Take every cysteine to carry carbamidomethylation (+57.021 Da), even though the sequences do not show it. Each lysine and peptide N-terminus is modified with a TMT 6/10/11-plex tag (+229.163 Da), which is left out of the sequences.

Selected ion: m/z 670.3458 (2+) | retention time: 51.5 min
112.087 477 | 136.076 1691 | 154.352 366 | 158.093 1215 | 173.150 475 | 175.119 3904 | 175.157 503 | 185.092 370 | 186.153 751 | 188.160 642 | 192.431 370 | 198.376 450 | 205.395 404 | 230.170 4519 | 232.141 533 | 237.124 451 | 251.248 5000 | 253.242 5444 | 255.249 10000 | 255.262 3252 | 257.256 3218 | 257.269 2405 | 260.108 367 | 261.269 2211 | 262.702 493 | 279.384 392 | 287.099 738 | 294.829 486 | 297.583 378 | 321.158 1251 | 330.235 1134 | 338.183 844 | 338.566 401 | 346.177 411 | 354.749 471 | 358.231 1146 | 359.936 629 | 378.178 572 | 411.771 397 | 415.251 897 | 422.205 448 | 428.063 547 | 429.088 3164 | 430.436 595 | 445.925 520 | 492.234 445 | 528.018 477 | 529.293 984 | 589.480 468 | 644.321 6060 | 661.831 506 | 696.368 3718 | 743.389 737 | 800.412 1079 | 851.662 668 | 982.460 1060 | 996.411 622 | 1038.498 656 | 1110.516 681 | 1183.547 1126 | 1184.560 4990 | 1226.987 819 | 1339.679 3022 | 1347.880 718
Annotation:
imm. R-NH3: 112.087
imm. Y: 136.076
y1-NH3: 158.093
y1: 175.119
tag ion: 230.170
internal GND: 287.099
y2-NH3: 321.158
a1: 330.235
y2: 338.183
b1: 358.231
b2: 415.251
y3-NH3: 422.205
b3: 529.293
b4: 644.321
prec-NH3 2+: 661.831
y6: 696.368
b5: 743.389
b6: 800.412
y9: 982.460
prec: 1339.679
Candidate sequences: {"QGNDVGTTYR": "99%"}
Formula: C53[13C]4H91N16[15N]O20 | Precursor error: +3.0 ppm | Backbone bonds with an ion: 8 of 9 | Protein: Mitochondrial peptide methionine sulfoxide reductase (A0A3Q2EAV5) | Position in protein: 147-156 | Measured neutral mass: 1338.677 Da

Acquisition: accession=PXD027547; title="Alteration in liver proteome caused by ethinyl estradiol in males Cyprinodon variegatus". The specimen is from Cyprinodon variegatus. Sample details: run type: fraction series; material: liver; sex: male; TMT mix: 5 ethinyl estradiol 100 ng/L pools and 5 solvent control (DMSO) pools; time: 7 days exposure. Peptides were generated by digestion with trypsin. Instrument for these spectra: LTQ Orbitrap Elite.